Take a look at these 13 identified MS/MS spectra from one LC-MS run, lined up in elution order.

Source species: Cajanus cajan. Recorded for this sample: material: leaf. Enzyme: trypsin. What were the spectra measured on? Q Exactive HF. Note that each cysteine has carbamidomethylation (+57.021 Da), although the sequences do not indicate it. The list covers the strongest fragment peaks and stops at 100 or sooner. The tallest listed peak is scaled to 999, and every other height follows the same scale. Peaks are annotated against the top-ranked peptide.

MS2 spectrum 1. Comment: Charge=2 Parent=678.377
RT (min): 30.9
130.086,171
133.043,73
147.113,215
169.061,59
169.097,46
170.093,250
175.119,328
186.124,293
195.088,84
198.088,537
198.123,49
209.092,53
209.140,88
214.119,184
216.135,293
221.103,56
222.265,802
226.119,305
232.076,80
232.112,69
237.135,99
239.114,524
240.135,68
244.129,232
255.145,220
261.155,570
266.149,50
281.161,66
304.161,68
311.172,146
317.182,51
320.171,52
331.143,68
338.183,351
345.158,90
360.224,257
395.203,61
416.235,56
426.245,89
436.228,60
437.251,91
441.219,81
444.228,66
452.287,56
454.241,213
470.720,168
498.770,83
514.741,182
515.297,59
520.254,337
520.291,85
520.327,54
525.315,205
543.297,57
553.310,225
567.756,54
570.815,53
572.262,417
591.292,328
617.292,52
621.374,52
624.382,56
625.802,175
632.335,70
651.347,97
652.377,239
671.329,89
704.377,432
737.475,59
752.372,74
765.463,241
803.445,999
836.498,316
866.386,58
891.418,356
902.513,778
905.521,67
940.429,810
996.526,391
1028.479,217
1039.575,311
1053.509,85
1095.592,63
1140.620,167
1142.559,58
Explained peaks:
y1+ +K	147.113
y2+ +N	261.155
y3+ +V	360.224
y4+ +C	520.254
y5+ +A	591.292
y6+ +L	704.377
y7+ +V	803.445
y8+ +V	902.513
y9+ +H	1039.575
y9++	520.291
y10+ +T	1140.620
y10++	570.815
b2+ +SK	216.135
b3+ +T	317.182
b4+ +H	454.241
b5+ +V	553.310
b6+ +V	652.377
b7+ +L	765.463
b8+ +A	836.498
b9+ +C	996.526
b9++	498.770
b10+ +V	1095.592
y1-NH3+	130.086
y2-NH3+	244.129
b2-H2O+	198.123
b4-H2O+	436.228
a4+	426.245
a5+	525.315
a6+	624.382
int VN-CO	186.124
int HV-CO	209.140
int VN	214.119
int TH-H2O	221.103
int AC	232.076
int HV	237.135
int TH	239.114
int THV-H2O	320.171
int ACV	331.143
int THV	338.183
int LAC	345.158
int THVV	437.251
int VLAC	444.228
immonium C(cam)	133.043
Peptide: SKTHVVLACVNK
Estimated confidence: confident, 99%
Precursor neutral mass: 1354.739 Da

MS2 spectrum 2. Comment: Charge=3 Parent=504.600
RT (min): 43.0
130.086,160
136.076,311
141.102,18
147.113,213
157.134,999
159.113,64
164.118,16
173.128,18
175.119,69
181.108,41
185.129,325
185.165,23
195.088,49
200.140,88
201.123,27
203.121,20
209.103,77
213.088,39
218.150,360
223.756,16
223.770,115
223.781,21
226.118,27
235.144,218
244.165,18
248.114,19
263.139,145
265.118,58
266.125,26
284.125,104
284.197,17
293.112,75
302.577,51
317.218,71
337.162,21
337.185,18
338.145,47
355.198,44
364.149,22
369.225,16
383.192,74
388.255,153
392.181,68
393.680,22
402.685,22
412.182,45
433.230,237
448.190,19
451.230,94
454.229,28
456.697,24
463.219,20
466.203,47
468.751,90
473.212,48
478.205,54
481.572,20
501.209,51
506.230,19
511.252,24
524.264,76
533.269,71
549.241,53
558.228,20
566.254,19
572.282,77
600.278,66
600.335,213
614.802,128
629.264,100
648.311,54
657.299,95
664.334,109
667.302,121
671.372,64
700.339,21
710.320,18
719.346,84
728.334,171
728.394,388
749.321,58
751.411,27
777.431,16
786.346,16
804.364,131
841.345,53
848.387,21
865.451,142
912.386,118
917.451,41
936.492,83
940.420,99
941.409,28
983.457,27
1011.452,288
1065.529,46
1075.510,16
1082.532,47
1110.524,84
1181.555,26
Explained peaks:
y1+ +K	147.113
y2+ +A	218.150
y3+ +V	317.218
y3++	159.113
y4+ +A	388.255
y6+ +PD	600.335
y7+ +A	671.372
y8+ +G	728.394
y9+ +H	865.451
y9++	433.230
y10+ +A	936.492
y10++	468.751
y11+ +E	1065.529
y11++	533.269
y12++ +Y	614.802
y13++ +V	664.334
b2+ +AI	185.129
b3+ +V	284.197
y1-NH3+	130.086
y2-H2O+	200.140
y2-NH3+	201.123
y11-H2O++	524.264
a2+	157.134
int AH-CO	181.108
int HG	195.088
int AH	209.103
int PD	213.088
int GAP	226.118
int VY-CO	235.144
int VY	263.139
int YE-CO	265.118
int AHG	266.125
int APD	284.125
int YE	293.112
int AHGA	337.162
int EAH	338.145
int YEA	364.149
int PDAV	383.192
int VYE	392.181
int PDAVA	454.229
int VYEA	463.219
int YEAH	501.209
immonium Y	136.076
Peptide: AIVYEAHGAPDAVAK
Estimated confidence: confident, 99%
Precursor neutral mass: 1510.778 Da
Further peaks fit a co-eluting peptide: APQAAGTIHTDFER (3+, m/z 505.25): y1+ 175.119, y3+ 451.230, y4+ 566.254, y5+ 667.302, y6+ 804.364, y7+ 917.451, y9+ 1075.510

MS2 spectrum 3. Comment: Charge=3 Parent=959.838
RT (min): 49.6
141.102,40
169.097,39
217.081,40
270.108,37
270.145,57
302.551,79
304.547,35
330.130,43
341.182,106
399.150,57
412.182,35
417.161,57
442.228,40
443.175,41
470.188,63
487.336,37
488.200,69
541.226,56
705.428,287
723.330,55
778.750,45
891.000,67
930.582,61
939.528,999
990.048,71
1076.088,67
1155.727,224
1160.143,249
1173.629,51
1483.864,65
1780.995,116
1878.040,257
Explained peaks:
y7+	705.428
y9+ +PK	930.582
y11+ +PK	1155.727
y15+	1483.864
y18+ +PAE	1780.995
y18++	891.000
y19+ +P	1878.040
y19++	939.528
y20++ +T	990.048
y22++ +TA	1076.088
y24++ +PA	1160.143
b4+	417.161
b5+ +A	488.200
b3-H2O+	270.108
b4-H2O+	399.150
b5-H2O+	470.188
b6-H2O+	541.226
int AP-CO	141.102
int AP	169.097
int SE	217.081
int PAT	270.145
int EEA	330.130
int APAT	341.182
int PATAT	442.228
Peptide: ASEEAAPATATPPAEGEAAPKPKPPPIGPK
Estimated confidence: fairly confident, 90%
Precursor neutral mass: 2876.492 Da

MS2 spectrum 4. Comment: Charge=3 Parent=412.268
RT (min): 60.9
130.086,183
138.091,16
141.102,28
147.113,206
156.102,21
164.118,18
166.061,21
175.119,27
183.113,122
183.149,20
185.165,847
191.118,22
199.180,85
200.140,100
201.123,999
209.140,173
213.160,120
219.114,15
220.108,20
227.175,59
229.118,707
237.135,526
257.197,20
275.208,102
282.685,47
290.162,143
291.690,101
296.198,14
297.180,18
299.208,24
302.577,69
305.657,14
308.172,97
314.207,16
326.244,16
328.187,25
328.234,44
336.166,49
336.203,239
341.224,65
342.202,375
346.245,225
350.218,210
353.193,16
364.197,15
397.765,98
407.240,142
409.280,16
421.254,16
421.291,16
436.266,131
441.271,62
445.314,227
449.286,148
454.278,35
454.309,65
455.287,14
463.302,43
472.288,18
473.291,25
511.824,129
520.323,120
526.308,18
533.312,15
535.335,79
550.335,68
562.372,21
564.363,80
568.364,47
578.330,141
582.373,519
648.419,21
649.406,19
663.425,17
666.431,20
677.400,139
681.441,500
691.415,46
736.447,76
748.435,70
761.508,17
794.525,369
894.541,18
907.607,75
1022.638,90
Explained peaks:
y1+ +K	147.113
y2+ +K	275.208
y3+ +A	346.245
y4+ +V	445.314
y5+ +H	582.373
y5++	291.690
y6+ +V	681.441
y6++	341.224
y7+ +L	794.525
y7++	397.765
y8+ +L	907.607
y8++	454.309
y9+ +D	1022.638
y9++	511.824
y10++ +I	568.364
b2+ +VI	213.160
b3+ +D	328.187
b4+ +L	441.271
y1-NH3+	130.086
y2-H2O+	257.197
y3-H2O+	328.234
a2+	185.165
int LL-CO	199.180
int AK	200.140
int ID-CO	201.123
int VH-CO	209.140
int LL	227.175
int ID	229.118
int VH	237.135
int VAK	299.208
int HVA	308.172
int LLV	326.244
int VHV	336.203
int IDL	342.202
int LVH	350.218
int VHVA	407.240
int HVAK	436.266
int LVHV	449.286
int IDLL	455.287
int LLVH	463.302
Peptide: VIDLLVHVAKK
Estimated confidence: confident, 99%
Precursor neutral mass: 1233.782 Da

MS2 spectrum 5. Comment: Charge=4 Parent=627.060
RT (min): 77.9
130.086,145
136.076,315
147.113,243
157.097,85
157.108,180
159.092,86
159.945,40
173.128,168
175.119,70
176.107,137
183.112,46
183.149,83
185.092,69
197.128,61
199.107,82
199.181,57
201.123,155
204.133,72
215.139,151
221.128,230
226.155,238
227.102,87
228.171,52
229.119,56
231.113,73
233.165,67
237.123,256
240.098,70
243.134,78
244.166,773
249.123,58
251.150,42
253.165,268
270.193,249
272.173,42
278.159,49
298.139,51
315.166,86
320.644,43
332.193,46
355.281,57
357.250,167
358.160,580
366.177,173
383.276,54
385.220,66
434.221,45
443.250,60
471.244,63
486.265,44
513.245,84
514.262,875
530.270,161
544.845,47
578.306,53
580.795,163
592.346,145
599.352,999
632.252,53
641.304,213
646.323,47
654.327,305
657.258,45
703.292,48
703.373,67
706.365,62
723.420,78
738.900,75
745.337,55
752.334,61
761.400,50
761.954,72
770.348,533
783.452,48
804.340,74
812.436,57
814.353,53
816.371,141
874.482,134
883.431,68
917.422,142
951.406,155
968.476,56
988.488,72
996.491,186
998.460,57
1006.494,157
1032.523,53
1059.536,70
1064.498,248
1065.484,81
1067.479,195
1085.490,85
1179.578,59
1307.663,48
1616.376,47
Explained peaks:
y1+ +K	147.113
y2+ +P	244.166
y3+ +I	357.250
y8+	988.488
y9+ +A	1059.536
y9++	530.270
y10++ +T	580.795
y11++ +F	654.327
b2+ +ID	229.119
b3+ +H	366.177
b4+ +F	513.245
b5+ +Q	641.304
b6+ +E	770.348
b7+ +L	883.431
b8+ +D	998.460
b9+ +S	1085.490
y1-NH3+	130.086
y2-H2O+	226.155
b6-H2O+	752.334
b9-H2O+	1067.479
a2+	201.123
int ELD	358.160
Peptide: IDHFQELDSIFTADQNHHIPK
Estimated confidence: confident, 99%
Precursor neutral mass: 2504.211 Da

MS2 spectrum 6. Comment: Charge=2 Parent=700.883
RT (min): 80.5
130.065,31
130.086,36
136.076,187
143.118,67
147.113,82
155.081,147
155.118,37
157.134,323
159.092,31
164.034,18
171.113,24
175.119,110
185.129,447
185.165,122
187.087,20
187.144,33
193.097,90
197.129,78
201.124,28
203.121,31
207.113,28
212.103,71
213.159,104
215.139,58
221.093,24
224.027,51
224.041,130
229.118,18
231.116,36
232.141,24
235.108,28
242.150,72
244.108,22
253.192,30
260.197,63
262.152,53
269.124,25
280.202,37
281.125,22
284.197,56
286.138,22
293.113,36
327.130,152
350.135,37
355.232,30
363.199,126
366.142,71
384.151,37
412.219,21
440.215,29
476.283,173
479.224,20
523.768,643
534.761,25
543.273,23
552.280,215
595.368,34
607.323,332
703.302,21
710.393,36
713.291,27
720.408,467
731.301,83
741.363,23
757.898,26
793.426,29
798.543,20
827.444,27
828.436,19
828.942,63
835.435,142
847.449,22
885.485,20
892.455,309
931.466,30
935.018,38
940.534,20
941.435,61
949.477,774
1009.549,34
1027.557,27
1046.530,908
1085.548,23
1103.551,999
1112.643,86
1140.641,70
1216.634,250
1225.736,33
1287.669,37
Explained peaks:
y1+ +R	175.119
y2+ +S	262.152
y3+ +T	363.199
y4+ +L	476.283
y5+ +M	607.323
y6+ +L	720.408
y7+ +D	835.435
y8+ +G	892.455
y9+ +G	949.477
y10+ +P	1046.530
y10++	523.768
y11+ +G	1103.551
y11++	552.280
y12+ +L	1216.634
y13+ +A	1287.669
b2+ +IA	185.129
b4+ +LG	355.232
y9-H2O+	931.466
y11-H2O+	1085.548
y11-H2O++	543.273
b3-H2O+	280.202
a2+	157.134
int LG-CO	143.118
int GP	155.081
int LG	171.113
int LT-CO	187.144
int LT-H2O	197.129
int DL-CO	201.124
int GPG	212.103
int LT	215.139
int DL	229.118
int ALG	242.150
int GPGG	269.124
int GDL	286.138
int PGGD	327.130
int PGGDL	440.215
Peptide: IALGPGGDLMLTSR
Estimated confidence: confident, 99%
Precursor neutral mass: 1399.751 Da

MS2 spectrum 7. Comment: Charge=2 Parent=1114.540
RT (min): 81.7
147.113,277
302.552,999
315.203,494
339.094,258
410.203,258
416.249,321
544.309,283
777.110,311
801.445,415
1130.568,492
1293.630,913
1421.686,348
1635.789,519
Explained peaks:
y1+ +K	147.113
y3+ +PA	315.203
y4+ +T	416.249
y5+ +Q	544.309
y8+ +SGL	801.445
y11+ +DDV	1130.568
y12+ +Y	1293.630
y13+ +Q	1421.686
y15+ +DV	1635.789
Peptide: SGTFSIDVQYDDVSGLQTPAK
Estimated confidence: fairly confident, 90%
Precursor neutral mass: 2227.065 Da

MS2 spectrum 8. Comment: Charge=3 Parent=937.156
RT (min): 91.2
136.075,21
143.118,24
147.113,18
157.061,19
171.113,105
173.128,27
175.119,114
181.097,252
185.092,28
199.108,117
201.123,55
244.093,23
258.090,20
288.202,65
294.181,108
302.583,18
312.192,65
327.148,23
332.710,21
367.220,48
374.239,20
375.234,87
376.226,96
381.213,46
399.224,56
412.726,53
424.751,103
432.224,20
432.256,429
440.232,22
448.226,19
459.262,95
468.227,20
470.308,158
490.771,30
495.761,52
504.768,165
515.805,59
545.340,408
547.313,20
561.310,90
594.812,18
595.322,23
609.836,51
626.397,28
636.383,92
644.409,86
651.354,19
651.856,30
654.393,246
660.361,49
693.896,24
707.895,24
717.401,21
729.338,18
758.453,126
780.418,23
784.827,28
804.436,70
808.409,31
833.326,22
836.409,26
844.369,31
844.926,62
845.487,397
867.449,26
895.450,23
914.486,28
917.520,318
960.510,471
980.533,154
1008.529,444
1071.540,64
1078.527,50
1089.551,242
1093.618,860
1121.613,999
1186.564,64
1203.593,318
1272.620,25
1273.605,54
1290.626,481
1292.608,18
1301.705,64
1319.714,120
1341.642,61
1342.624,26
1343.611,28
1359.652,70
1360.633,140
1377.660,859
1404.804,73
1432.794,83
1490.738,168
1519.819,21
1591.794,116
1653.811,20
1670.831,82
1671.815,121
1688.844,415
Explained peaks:
y1+ +R	175.119
y2+ +L	288.202
y3+ +S	375.234
y4+ +G	432.256
y5+ +L	545.340
y6+ +V	644.409
y7+ +N	758.453
y8+ +S	845.487
y9+ +D	960.510
y10+ +E	1089.551
y11+ +N	1203.593
y12+ +S	1290.626
y13+ +S	1377.660
y14+ +L	1490.738
y15+ +T	1591.794
y16+ +P	1688.844
y16++	844.926
y20++	1078.527
b2+ +IS	201.123
b4+ +LR	470.308
b6+ +PS	654.393
b7++ +P	376.226
b8++ +P	424.751
b9+ +C	1008.529
b9++	504.768
b10+ +L	1121.613
b10++	561.310
b11++ +P	609.836
b12+ +T	1319.714
b12++	660.361
b13+ +L	1432.794
b14+ +S	1519.819
y6-H2O+	626.397
y10-H2O+	1071.540
y11-NH3+	1186.564
y12-H2O+	1272.620
y12-NH3+	1273.605
y13-H2O+	1359.652
y13-NH3+	1360.633
y16-H2O+	1670.831
y16-NH3+	1671.815
y16-NH3++	836.409
b6-H2O+	636.383
b7-H2O++	367.220
b9-H2O++	495.761
b12-H2O+	1301.705
b12-H2O++	651.354
b13-H2O++	707.895
a2+	173.128
a9+	980.533
a10+	1093.618
a13+	1404.804
int LG-CO	143.118
int LG	171.113
int PT-H2O	181.097
int PS	185.092
int PT	199.108
int NE	244.093
int PC	258.090
int LPT-H2O	294.181
int LPT	312.192
int PTLS	399.224
int PPCL	468.227
Peptide: ISLRPSPPCLPTLSSNEDSNVLGSLR
Estimated confidence: confident, 99%
Precursor neutral mass: 2808.446 Da

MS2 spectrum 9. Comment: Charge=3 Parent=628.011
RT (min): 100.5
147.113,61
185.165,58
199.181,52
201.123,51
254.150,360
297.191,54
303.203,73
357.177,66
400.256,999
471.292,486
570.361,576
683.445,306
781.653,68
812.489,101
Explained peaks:
y1+ +K	147.113
y3+ +GV	303.203
y4+ +P	400.256
y5+ +A	471.292
y6+ +V	570.361
y7+ +L	683.445
y8+ +E	812.489
b3-H2O+	254.150
int IEN	357.177
Peptide: GTLIENLEEAELVAPGVK
Estimated confidence: fairly confident, 90%
Precursor neutral mass: 1881.011 Da

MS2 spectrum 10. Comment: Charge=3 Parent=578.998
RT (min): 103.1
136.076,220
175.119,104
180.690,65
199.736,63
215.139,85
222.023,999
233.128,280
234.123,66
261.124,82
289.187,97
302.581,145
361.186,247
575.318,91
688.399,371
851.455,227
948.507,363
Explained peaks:
y3+ +AAK	289.187
y7+	688.399
y8+ +Y	851.455
y9+ +P	948.507
b2+ +LT	215.139
b5+ +VNF	575.318
int PY-CO	233.128
int PY	261.124
int VNF	361.186
immonium Y	136.076
Peptide: LTVNFVLPYASQLAAK
Estimated confidence: fairly confident, 90%
Precursor neutral mass: 1733.972 Da

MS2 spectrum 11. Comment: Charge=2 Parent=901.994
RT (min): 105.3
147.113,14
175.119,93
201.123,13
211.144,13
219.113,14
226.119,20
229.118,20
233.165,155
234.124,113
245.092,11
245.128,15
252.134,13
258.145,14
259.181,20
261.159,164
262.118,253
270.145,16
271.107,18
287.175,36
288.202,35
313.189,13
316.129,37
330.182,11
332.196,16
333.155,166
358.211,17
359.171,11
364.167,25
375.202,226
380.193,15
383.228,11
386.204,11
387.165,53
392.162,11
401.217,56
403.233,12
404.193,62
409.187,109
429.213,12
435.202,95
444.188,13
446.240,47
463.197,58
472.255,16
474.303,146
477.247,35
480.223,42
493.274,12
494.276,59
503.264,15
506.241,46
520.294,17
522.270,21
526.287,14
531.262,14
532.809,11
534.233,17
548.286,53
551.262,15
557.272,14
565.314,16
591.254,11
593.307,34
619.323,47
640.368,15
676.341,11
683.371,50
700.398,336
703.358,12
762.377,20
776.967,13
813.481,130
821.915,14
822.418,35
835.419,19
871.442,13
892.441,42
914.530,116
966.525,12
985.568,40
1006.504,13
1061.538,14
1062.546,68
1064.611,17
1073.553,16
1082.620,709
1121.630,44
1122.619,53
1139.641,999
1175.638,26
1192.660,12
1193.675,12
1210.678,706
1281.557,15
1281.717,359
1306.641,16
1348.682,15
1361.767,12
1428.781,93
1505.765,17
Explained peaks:
y1+ +R	175.119
y2+ +L	288.202
y4+ +SV	474.303
y6+ +PE	700.398
y7+ +L	813.481
y8+ +T	914.530
y9+ +A	985.568
y10+ +P	1082.620
y11+ +G	1139.641
y12+ +A	1210.678
y13+ +A	1281.717
y14+ +F	1428.781
b2+ +LF	261.159
b3+ +N	375.202
b4+ +F	522.270
b5+ +A	593.307
y6-NH3+	683.371
y10-H2O+	1064.611
y10-H2O++	532.809
y11-H2O+	1121.630
y11-NH3+	1122.619
y12-H2O+	1192.660
b7-H2O+	703.358
b9-H2O+	871.442
a2+	233.165
a4+	494.276
a5+	565.314
int LP	211.144
int FA	219.113
int AGP	226.119
int FN-CO	234.124
int PAT-H2O	252.134
int FN	262.118
int PAT	270.145
int NFA	333.155
int PATL	383.228
int NFAA	404.193
int FNF	409.187
int FNFA	480.223
int PESVL	526.287
Peptide: LFNFAAGPATLPESVLR
Estimated confidence: confident, 99%
Precursor neutral mass: 1801.973 Da

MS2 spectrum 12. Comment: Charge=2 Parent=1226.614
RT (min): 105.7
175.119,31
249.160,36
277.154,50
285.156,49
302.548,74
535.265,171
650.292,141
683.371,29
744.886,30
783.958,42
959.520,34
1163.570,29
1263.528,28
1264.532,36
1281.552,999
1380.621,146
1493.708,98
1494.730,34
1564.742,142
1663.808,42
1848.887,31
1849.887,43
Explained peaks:
y1+ +R	175.119
y4+ +TCV	535.265
y5+ +D	650.292
y12+	1281.552
y13+ +V	1380.621
y14+ +L	1493.708
y15+ +A	1564.742
y16+ +V	1663.808
y18+ +GQ	1848.887
b2+ +YL	277.154
b9+	959.520
y12-NH3+	1264.532
a2+	249.160
int VGQ	285.156
y18+ M+1	1849.887
Peptide: YLLDVGQVALVPGSAFGDDTCVR
Estimated confidence: fairly confident, 90%
Precursor neutral mass: 2451.213 Da

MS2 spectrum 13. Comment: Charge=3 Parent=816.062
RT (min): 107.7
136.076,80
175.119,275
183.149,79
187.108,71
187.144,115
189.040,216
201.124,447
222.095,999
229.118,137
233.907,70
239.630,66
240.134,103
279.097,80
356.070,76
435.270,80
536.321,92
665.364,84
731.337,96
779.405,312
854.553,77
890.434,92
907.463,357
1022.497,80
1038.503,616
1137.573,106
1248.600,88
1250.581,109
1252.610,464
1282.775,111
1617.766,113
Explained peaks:
y1+ +R	175.119
y3+ +FL	435.270
y4+ +T	536.321
y5+ +E	665.364
y6+ +N	779.405
y7+ +Q	907.463
y8+ +M	1038.503
y9+ +V	1137.573
y10+ +D	1252.610
y7-NH3+	890.434
b2-NH3+	240.134
b6-H2O+	731.337
int LD-CO	201.124
int LD	229.118
int DY	279.097
immonium Y	136.076
Peptide: QKDYDVFNALDVMQNETFLR
Estimated confidence: fairly confident, 90%
Precursor neutral mass: 2445.164 Da